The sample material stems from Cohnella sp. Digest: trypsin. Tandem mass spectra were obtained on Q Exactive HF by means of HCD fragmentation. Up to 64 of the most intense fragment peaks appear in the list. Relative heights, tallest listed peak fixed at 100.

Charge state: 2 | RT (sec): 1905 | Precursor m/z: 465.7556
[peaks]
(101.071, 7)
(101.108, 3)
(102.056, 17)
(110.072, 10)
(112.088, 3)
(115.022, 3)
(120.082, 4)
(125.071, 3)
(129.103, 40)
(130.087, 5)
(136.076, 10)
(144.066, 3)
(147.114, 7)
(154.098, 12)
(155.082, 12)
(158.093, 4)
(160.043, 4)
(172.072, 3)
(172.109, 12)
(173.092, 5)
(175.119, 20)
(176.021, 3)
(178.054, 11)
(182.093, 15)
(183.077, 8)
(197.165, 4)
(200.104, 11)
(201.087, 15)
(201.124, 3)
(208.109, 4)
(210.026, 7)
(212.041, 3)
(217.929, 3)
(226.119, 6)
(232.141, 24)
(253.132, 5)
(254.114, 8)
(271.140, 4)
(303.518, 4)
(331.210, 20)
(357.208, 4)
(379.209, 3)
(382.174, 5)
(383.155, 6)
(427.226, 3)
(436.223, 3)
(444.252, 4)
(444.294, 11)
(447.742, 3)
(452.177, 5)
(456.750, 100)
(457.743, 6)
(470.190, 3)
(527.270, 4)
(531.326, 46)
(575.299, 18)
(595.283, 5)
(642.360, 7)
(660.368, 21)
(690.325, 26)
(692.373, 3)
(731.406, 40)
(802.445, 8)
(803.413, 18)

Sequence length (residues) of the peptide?
It contains 9 residues.

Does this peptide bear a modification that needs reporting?
None.

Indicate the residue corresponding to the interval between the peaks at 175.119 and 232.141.
The step is 57.022; glycine (G) has residue mass 57.021 and matches it.

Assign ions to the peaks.
175.119: y1 +R | 232.141: y2 +G | 331.210: y3 +V | 444.294: y4 +L | 531.326: y5 +S | 660.368: y6 +E | 731.406: y7 +A | 802.445: y8 +A | 200.104: b2 +QA | 271.140: b3 +A | 158.093: y1-NH3 | 642.360: y6-H2O | 182.093: b2-H2O | 183.077: b2-NH3 | 253.132: b3-H2O | 254.114: b3-NH3 | 382.174: b4-H2O | 383.155: b4-NH3 | 470.190: b5-NH3 | 101.071: a1 | 172.109: a2 | 456.750: prec-H2O++ | 173.092: internal AE-CO | 201.087: internal AE | 201.124: internal SL | 102.056: Imm-E | 112.088: Imm-R-NH3

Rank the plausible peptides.
QAAESLVGR
Confidence in the match: very strong, 99%

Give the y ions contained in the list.
y1, y2, y3, y4, y5, y6, y7 and y8.

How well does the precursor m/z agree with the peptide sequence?
The calculated value is m/z 465.7538, and the resulting error is +3.9 ppm.